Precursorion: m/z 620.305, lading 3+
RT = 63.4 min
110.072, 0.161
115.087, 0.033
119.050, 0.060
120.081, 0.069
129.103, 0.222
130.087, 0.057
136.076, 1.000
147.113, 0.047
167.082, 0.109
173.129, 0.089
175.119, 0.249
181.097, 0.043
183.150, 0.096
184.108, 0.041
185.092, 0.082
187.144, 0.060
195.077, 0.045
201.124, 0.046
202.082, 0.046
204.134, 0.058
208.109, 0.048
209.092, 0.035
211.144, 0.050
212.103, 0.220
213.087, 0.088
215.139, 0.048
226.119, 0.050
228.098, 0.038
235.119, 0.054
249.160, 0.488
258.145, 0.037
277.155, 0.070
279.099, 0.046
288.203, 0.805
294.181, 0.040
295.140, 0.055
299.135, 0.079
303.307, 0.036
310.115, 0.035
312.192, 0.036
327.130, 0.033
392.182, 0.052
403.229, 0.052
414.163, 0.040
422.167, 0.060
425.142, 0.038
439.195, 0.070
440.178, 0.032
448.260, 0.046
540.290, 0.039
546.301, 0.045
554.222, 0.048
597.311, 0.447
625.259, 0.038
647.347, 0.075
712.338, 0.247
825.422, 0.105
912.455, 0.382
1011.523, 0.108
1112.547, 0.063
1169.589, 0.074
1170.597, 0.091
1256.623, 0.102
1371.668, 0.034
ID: LYDPNSGTVSLDGHDIR (prob. 99%)
Modified residues: none; Calculated monoisotopic mass: 1857.8857 Da; Intensity explained: 74%; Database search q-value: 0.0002; From protein: ATP-binding cassette sub-family B member 10, mitochondrial (Abcb10, Q9JI39); Protein's organism: Mus musculus; Observed mass: 1857.893 Da; Order not fixed by the main ion series: L1-Y2, P4-N5, G7-T8
Assigned peaks:
175.119 → y(1) +R
288.203 → y(2) +I
403.229 → y(3) +D
540.290 → y(4) +H
597.311 → y(5) +G
712.338 → y(6) +D
825.422 → y(7) +L
912.455 → y(8) +S
1011.523 → y(9) +V
1169.589 → y(11) +GT
1256.623 → y(12) +S
277.155 → b(2) +LY
392.182 → b(3) +D
249.160 → a(2)
173.129 → int(TV-CO)
184.108 → int(PN-CO)
185.092 → int(DP-CO)
201.124 → int(TV)
202.082 → int(NS)
212.103 → int(PN)
213.087 → int(DP)
258.145 → int(GTV)
279.099 → int(YD)
299.135 → int(PNS)
310.115 → int(DGH)
327.130 → int(DPN)
414.163 → int(DPNS)
425.142 → int(DGHD)
110.072 → imm(H)
136.076 → imm(Y)
1170.597 → y(11) iso1

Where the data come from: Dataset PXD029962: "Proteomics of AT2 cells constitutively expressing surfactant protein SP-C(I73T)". This sample is of Mus musculus origin. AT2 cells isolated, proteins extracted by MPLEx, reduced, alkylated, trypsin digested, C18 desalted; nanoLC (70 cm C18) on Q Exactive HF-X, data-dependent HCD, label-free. enzyme=trypsin. The experiment used HCD for fragmentation.